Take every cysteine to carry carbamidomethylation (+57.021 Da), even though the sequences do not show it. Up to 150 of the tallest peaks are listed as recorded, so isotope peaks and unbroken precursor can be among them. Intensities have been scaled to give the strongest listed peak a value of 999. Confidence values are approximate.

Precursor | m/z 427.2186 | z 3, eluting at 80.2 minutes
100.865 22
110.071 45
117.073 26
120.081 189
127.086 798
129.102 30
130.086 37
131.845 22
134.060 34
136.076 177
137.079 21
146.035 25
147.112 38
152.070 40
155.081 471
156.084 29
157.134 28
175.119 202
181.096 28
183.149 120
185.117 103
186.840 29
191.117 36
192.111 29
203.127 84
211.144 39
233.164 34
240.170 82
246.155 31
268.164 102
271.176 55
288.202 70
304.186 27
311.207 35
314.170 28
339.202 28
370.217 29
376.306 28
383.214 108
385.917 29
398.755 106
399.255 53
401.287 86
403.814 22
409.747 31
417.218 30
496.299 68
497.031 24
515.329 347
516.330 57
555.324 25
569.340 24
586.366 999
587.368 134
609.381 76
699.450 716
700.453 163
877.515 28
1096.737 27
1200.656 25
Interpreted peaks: 175.119 y1 +R, 288.202 y2 +L, 401.287 y3 +I, 586.366 y5 +GQ, 699.450 y6 +L, 271.176 y2-17, 569.340 y5-17, 120.081 F immonium, 587.368 y5 isotope, 700.453 y6 isotope
Hits:
* NM[Oxidation]FDGLGQILR - high, 98%
Modified residues: oxidation on M2
Molecular formula: C55H90N16O17S
Error: -4.0 ppm
Bond coverage: 5 of 10
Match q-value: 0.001

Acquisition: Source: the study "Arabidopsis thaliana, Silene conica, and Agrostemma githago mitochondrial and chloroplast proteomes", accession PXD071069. Sample details: organism: Arabidopsis thaliana; strain: Col-0; material: purified chloroplasts from rosette leaves; time: about 9 weeks after sowing; medium: potting mix, short day (10 h light); extract: PreOmics iST lysis, S-trap tryptic digest. Digestion: trypsin. For these measurements the instrument was Q Exactive HF and fragmentation was done by HCD.